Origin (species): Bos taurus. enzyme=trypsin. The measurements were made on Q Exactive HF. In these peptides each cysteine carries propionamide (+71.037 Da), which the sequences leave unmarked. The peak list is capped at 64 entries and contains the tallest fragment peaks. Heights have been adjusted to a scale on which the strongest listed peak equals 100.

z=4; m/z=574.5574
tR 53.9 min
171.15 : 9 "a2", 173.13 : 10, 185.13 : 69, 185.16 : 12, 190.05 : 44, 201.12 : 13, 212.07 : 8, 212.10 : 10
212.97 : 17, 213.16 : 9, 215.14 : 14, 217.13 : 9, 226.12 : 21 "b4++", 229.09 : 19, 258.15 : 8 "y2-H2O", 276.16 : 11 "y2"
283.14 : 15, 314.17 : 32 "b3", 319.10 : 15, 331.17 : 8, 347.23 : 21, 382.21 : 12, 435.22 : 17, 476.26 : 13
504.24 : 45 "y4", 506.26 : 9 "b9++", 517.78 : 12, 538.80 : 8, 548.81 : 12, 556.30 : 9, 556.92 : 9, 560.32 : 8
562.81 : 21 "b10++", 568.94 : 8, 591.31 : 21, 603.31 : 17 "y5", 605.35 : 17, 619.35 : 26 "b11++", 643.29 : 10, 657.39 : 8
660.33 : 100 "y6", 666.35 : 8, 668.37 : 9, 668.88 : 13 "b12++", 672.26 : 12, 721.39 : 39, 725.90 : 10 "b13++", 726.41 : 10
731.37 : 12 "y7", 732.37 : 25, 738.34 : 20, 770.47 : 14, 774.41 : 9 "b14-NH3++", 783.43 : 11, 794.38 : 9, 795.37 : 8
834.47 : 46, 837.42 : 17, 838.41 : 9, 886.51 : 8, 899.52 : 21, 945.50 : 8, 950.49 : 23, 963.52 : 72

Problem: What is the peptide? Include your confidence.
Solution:
1) VVDHFGKLDILVNNAGVNNEK	99%
Further peaks fit a co-eluting peptide: ALELNM[Oxidation]ISLK (2+), giving b2 = 185.13; y3 = 347.23; y6 = 721.39; y7 = 834.47; y8 = 963.52